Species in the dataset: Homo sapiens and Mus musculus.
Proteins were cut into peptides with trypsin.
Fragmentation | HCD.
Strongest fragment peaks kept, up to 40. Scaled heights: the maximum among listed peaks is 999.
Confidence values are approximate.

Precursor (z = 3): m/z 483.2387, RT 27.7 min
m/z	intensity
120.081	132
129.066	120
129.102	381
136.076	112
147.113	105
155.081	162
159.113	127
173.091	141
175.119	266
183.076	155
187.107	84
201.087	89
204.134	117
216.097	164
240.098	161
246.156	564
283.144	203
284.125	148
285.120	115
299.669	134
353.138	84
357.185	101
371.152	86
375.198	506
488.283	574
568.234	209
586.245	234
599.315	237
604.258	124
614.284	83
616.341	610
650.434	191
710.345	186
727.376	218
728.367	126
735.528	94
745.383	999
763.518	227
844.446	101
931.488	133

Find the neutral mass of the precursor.
Subtract 1.00728 from the m/z and multiply the result by 3: 1446.694 Da.

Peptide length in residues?
Residue count: 13.

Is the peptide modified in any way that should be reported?
No, none to report.

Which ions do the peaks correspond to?
- 745.383: y6
- 616.341: y5
- 488.283: y4
- 246.156: y2
- 375.198: y3
- 175.119: y1
- 599.315: y5-NH3
- 586.245: b6-H2O
- 727.376: y6-H2O
- 216.097: SQ internal
- 183.076: b2-H2O
- 284.125: b3-H2O
- 173.091: a2
- 299.669: y5-H2O++
- 931.488: y8
- 159.113: SV-CO internal
- 604.258: b6
- 844.446: y7
- 357.185: y3-H2O
- 201.087: b2
- 371.152: b4-H2O
- 187.107: SV internal

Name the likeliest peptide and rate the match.
EATSQSVEQLEAR
Confidence: secure

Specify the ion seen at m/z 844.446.
The peak at m/z 844.446 is the ion y7, which here means the last 7 residues (VEQLEAR), charge 1+.

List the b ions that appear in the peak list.
b2 and b6.